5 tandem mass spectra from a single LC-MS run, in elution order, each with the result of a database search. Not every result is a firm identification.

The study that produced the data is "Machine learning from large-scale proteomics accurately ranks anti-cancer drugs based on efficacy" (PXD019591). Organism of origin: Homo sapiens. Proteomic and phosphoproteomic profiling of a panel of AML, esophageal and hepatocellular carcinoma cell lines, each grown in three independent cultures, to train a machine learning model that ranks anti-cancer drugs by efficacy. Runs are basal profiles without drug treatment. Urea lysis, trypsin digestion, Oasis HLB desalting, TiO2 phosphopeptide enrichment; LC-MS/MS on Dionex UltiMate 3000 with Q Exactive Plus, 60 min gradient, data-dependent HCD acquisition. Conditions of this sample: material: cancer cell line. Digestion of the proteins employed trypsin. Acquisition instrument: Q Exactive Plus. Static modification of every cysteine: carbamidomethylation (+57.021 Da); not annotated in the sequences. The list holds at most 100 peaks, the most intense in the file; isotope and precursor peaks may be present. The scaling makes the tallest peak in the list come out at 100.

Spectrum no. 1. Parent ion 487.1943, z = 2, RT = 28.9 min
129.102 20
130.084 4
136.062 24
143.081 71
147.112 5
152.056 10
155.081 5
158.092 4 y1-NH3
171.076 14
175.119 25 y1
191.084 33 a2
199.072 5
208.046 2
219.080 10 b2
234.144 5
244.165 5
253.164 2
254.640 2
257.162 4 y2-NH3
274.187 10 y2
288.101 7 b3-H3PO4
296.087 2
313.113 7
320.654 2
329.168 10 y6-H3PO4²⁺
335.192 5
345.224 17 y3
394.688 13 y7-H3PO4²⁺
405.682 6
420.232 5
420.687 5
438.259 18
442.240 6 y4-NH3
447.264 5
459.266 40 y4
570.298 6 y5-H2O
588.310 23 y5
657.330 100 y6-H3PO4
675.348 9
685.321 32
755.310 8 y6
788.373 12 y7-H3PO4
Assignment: SMS[Phospho]ENAVR
Chance of being right: 99%
PTMs: phosphorylation on S3
Bonds covered: 6 of 7
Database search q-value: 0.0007

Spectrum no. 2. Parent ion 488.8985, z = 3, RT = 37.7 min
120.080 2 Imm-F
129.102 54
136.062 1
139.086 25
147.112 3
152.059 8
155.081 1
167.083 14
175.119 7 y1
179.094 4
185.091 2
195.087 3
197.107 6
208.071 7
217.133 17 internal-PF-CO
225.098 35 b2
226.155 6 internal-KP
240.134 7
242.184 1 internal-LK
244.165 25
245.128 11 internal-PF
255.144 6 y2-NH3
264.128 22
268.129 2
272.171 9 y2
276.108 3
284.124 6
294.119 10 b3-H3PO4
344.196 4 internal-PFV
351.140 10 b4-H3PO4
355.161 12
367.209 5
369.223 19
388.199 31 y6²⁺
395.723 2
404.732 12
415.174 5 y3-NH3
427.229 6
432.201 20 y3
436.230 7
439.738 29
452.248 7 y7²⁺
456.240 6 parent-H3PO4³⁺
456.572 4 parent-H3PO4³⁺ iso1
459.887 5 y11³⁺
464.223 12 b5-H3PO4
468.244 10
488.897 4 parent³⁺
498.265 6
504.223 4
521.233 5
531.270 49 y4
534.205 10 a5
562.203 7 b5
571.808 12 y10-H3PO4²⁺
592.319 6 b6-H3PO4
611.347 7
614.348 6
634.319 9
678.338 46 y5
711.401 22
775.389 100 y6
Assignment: SHS[Phospho]GLKPFVCPR
Chance of being right: 99%
PTMs: phosphorylation on S3
Bonds covered: 9 of 11
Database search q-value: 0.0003

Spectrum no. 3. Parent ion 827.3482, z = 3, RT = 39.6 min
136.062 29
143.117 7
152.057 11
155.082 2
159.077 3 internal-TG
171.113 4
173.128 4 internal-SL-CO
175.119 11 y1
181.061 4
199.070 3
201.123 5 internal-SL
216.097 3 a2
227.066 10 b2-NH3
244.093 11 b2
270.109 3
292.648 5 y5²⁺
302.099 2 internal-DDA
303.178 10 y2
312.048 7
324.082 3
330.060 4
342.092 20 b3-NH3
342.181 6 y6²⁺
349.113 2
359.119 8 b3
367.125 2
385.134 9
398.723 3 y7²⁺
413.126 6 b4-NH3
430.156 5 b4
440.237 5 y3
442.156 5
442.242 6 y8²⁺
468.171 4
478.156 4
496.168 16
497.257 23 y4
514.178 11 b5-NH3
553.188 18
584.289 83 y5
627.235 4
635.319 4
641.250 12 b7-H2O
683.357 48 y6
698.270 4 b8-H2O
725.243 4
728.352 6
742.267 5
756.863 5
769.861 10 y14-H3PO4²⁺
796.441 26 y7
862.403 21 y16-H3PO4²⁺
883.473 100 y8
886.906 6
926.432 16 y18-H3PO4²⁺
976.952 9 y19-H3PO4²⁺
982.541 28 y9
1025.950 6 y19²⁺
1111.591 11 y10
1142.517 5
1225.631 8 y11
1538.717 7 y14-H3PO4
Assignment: QDDATGAGQDS[Phospho]ENEVSLVSGHQR
Chance of being right: 99%
PTMs: phosphorylation on S11
Bonds covered: 14 of 22

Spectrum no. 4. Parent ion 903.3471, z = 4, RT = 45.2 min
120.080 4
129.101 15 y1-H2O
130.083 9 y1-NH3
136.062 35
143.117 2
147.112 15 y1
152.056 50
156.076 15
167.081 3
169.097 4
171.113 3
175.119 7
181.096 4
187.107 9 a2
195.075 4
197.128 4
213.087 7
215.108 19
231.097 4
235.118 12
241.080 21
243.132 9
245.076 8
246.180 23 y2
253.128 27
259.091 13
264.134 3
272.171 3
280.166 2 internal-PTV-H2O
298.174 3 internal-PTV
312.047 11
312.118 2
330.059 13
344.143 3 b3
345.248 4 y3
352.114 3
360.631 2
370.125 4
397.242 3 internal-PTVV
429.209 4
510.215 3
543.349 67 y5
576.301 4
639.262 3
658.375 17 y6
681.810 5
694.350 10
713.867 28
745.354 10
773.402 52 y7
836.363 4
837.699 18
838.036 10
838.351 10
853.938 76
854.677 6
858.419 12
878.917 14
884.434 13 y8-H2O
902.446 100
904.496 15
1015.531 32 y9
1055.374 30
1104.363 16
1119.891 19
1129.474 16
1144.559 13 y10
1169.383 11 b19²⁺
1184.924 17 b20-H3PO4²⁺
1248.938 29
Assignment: VDEEDSDEESHHDEMS[Phospho]EQEEELEDDPTVVK
Chance of being right: 35%
Next best: VDEEDS[Phospho]DEESHHDEMSEQEEELEDDPTVVK, probability 30%; VDEEDSDEES[Phospho]HHDEMSEQEEELEDDPTVVK, probability 20%
The site of the modification is ambiguous.

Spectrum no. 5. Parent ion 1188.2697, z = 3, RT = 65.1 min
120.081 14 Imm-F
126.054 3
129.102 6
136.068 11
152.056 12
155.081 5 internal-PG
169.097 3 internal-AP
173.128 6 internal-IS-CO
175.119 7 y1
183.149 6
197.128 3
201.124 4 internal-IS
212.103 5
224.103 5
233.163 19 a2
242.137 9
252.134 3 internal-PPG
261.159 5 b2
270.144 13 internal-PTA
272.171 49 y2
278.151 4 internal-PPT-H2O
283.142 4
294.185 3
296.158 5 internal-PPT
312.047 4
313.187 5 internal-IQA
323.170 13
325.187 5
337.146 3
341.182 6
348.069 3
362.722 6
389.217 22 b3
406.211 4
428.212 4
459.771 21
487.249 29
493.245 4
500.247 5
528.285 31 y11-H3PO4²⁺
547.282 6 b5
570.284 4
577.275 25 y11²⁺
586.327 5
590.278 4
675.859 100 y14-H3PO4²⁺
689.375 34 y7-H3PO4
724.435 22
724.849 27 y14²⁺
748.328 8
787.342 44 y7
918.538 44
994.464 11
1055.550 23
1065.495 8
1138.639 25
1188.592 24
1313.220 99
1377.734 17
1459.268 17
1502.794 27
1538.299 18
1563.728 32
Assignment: FIQASYEPLGISLRPLEAEPPTPPTAPPPGS[Phospho]PR
Chance of being right: 90%
PTMs: phosphorylation on S31
Bonds covered: 8 of 32
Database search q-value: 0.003